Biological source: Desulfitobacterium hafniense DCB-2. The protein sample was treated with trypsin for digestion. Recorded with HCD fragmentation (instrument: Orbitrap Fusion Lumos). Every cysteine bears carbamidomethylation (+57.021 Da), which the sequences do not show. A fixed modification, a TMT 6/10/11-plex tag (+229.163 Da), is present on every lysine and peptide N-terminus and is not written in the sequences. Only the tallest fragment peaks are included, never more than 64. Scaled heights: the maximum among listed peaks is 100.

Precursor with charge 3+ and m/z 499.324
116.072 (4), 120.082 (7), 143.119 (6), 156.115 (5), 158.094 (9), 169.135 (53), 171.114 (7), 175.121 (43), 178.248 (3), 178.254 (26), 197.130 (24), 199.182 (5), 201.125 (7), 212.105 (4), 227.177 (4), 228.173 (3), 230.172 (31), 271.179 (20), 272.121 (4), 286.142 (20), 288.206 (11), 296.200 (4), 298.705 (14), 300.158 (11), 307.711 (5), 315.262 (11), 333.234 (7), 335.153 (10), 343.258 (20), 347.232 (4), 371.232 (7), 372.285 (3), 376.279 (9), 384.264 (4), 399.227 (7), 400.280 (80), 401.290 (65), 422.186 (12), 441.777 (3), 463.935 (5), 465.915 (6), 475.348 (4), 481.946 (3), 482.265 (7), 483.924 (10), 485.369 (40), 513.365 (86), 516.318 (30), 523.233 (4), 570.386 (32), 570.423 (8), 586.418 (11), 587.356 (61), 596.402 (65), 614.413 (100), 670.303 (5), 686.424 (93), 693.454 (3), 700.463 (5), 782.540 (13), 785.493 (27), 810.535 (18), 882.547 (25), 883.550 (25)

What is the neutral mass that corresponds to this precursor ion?
1494.950 Da, where the mass equals 3 times (m/z − 1.00728).

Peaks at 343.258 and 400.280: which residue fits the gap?
They sit 57.022 apart, and that matches glycine (G) (residue mass 57.021).

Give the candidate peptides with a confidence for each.
LGITPVVADILR
Probability: 0.99

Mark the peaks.
175.121 [y1] | 288.206 [y2] | 401.290 [y3] | 516.318 [y4] | 587.356 [y5] | 686.424 [y6] | 785.493 [y7] | 882.547 [y8] | 441.777 [y8++] | 343.258 [b1] | 400.280 [b2] | 513.365 [b3] | 614.413 [b4] | 810.535 [b6] | 158.094 [y1-NH3] | 271.179 [y2-NH3] | 384.264 [y3-NH3] | 596.402 [b4-H2O] | 693.454 [b5-H2O] | 315.262 [a1] | 372.285 [a2] | 485.369 [a3] | 586.418 [a4] | 782.540 [a6] | 143.119 [internal GI-CO] | 169.135 [internal PV-CO] | 171.114 [internal GI] | 197.130 [internal PV] | 199.182 [internal IL-CO] | 227.177 [internal IL] | 286.142 [internal VAD] | 296.200 [internal PVV] | 300.158 [internal ADI] | 399.227 [internal VADI] | 482.265 [internal PVVAD] | 230.172 [tag ion] | 883.550 [y8 isotope]

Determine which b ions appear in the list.
b1, b2, b3, b4 and b6.